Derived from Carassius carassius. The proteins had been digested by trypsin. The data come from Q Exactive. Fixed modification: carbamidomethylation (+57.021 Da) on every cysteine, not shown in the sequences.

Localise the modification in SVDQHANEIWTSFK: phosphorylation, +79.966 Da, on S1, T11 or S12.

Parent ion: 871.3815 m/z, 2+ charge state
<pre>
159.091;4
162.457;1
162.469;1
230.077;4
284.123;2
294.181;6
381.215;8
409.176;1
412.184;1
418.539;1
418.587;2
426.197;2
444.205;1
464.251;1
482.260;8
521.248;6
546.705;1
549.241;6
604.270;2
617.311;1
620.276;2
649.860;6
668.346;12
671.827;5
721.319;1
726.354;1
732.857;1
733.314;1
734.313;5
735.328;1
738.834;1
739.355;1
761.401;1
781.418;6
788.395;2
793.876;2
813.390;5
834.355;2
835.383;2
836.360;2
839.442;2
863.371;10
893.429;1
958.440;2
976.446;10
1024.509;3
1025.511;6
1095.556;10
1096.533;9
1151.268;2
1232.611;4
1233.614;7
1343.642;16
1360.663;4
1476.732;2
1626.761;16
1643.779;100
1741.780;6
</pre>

S1 bears the modification, and the peptide is S[Phospho]VDQHANEIWTSFK. Checked against y4 at 482.260, y5 at 668.346 and y9 at 1095.556: S1 fits, no fit for T11. Take y3 at 381.215, y5 at 668.346 and y9 at 1095.556: this evidence fits S1 and not S12.

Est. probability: 0.99
Assignments: 1343.642: y11-NH3 | 668.346: y5 | 863.371: b8-H3PO4 | 1095.556: y9 | 976.446: b9-H3PO4 | 381.215: y3 | 482.260: y4 | 549.241: b5-H3PO4 | 781.418: y6 | 294.181: y2 | 671.827: y11-H2O^2 | 734.313: b7-H3PO4 | 159.091: W immonium | 1232.611: y10 | 1360.663: y11 | 1024.509: y8 | 620.276: b6-H3PO4 | 284.123: b3-H3PO4 | 893.429: y7-NH3 | 412.184: b4-H3PO4 | 464.251: y4-H2O